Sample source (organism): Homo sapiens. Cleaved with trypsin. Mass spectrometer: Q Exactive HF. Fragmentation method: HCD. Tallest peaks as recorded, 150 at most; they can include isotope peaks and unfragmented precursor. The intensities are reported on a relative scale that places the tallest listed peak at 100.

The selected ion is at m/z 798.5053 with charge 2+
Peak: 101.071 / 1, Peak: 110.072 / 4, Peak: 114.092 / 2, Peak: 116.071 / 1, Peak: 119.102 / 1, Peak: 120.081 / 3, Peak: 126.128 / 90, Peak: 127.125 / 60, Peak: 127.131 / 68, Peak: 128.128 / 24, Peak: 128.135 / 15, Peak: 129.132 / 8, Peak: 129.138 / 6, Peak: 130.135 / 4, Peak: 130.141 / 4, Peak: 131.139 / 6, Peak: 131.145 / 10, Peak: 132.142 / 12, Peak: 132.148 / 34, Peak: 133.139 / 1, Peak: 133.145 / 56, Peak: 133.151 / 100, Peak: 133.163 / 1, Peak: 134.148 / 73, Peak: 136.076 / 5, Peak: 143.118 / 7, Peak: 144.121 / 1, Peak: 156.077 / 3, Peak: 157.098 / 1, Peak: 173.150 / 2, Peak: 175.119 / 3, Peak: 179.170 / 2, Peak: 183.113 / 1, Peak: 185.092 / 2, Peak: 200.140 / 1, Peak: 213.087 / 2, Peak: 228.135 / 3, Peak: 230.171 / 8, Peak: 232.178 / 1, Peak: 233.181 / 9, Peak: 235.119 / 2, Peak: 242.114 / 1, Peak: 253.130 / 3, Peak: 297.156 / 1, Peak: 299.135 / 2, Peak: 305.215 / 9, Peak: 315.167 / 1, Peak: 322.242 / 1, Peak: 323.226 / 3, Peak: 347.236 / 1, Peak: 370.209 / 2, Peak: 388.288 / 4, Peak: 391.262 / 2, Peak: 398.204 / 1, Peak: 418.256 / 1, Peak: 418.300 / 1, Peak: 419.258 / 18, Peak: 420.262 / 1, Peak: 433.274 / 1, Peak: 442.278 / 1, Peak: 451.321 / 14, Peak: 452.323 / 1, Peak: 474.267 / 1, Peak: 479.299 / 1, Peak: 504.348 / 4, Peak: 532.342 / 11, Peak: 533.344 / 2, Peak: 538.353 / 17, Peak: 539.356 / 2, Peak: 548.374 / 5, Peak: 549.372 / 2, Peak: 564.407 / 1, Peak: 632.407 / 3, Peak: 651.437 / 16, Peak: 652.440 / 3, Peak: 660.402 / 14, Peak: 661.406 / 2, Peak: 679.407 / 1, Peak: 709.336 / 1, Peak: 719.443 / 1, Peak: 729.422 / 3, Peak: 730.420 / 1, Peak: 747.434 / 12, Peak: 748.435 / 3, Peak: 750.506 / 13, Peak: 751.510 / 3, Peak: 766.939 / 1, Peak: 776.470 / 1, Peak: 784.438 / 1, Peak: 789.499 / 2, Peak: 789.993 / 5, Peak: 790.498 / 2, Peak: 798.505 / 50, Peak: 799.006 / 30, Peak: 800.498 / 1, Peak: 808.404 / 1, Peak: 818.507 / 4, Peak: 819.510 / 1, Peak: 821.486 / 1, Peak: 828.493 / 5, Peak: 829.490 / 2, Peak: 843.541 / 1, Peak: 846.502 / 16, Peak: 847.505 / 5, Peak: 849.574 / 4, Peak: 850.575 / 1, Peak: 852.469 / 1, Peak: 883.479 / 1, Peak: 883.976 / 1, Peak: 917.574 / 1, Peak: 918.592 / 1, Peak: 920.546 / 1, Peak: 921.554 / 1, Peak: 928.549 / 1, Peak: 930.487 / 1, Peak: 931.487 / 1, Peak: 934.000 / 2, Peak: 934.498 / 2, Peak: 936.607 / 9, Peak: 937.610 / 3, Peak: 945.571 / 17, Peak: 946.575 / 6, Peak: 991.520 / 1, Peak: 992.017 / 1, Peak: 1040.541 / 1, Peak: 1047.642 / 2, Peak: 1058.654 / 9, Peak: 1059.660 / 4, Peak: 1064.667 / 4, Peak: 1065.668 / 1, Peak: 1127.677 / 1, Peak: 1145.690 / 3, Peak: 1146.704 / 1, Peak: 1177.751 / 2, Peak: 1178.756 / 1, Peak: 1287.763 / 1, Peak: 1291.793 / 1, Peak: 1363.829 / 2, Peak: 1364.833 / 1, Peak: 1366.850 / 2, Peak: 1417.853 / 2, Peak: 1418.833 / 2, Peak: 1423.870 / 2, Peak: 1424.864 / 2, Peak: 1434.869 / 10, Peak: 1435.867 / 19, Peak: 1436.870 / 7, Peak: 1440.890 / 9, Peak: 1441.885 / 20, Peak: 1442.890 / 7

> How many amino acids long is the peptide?
Its length is 9 residues.

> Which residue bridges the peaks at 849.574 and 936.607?
The two peaks differ by 87.033; this matches serine (S), residue mass 87.032.

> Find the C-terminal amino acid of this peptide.
It is lysine (K).

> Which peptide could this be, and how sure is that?
(tmtpro)-NLQSVVLSK(tmtpro)
Probability: 99%

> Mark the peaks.
- 101.071: Imm-Q
- 126.128: tag reporter
- 127.125: tag reporter
- 127.131: tag reporter
- 128.128: tag reporter
- 128.135: tag reporter
- 129.132: tag reporter
- 129.138: tag reporter
- 130.135: tag reporter
- 130.141: tag reporter
- 131.139: tag reporter
- 131.145: tag reporter
- 132.142: tag reporter
- 132.148: tag reporter
- 133.139: tag reporter
- 133.145: tag reporter
- 133.151: tag reporter
- 134.148: tag reporter
- 297.156: int QSV-H2O
- 305.215: tag ion
- 315.167: int QSV
- 391.262: a1
- 419.258: b1
- 420.262: b1+i
- 451.321: y1
- 452.323: y1+i
- 504.348: a2
- 532.342: b2
- 533.344: b2+i
- 538.353: y2
- 539.356: y2+i
- 632.407: a3
- 651.437: y3
- 652.440: y3+i
- 660.402: b3
- 661.406: b3+i
- 719.443: a4
- 729.422: b4-H2O
- 730.420: b4-H2O+i
- 747.434: b4
- 748.435: b4+i
- 750.506: y4
- 751.510: y4+i
- 789.499: precursor-H2O(2+)
- 789.993: precursor-NH3(2+)
- 790.498: precursor-NH3(2+)+i
- 798.505: precursor(2+)
- 799.006: precursor(2+)+i
- 818.507: a5
- 819.510: a5+i
- 828.493: b5-H2O
- 829.490: b5-H2O+i
- 846.502: b5
- 847.505: b5+i
- 849.574: y5
- 850.575: y5+i
- 917.574: a6
- 918.592: y6-H2O
- 928.549: b6-NH3
- 936.607: y6
- 937.610: y6+i
- 945.571: b6
- 946.575: b6+i
- 1047.642: y7-NH3
- 1058.654: b7
- 1059.660: b7+i
- 1064.667: y7
- 1065.668: y7+i
- 1127.677: b8-H2O
- 1145.690: b8
- 1177.751: y8
- 1178.756: y8+i

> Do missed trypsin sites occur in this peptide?
No, none.

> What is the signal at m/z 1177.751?
m/z 1177.751 is labelled y8, which refers to the last 8 residues (LQSVVLSK), charge 1+.